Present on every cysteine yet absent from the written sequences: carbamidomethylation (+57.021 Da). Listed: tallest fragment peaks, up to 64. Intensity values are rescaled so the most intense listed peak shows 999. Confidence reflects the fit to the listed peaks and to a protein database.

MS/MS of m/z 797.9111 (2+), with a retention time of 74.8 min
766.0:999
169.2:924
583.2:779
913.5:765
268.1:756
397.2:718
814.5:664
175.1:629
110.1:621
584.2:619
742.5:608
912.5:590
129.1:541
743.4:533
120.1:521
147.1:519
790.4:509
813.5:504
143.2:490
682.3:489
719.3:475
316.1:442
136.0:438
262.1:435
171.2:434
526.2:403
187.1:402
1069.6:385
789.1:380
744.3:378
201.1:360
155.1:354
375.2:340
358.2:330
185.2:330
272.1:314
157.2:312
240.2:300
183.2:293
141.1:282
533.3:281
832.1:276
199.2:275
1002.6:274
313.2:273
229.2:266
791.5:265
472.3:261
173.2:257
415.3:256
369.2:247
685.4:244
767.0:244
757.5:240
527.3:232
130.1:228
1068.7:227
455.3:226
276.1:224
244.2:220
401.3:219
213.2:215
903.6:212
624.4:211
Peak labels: -
Best hit: none found
Measured neutral mass: 1593.808 Da

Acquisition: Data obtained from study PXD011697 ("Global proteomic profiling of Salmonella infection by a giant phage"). Origin (species): Salmonella phage SPN3US. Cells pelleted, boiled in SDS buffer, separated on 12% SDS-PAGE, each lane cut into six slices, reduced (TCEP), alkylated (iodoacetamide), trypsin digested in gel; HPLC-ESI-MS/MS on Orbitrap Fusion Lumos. Conditions of this sample: material: cells; medium: M9CA medium with glucose. The sample was digested using trypsin. MS instrument: Orbitrap Fusion Lumos. The fragment scans are low resolution (about ±0.5 m/z).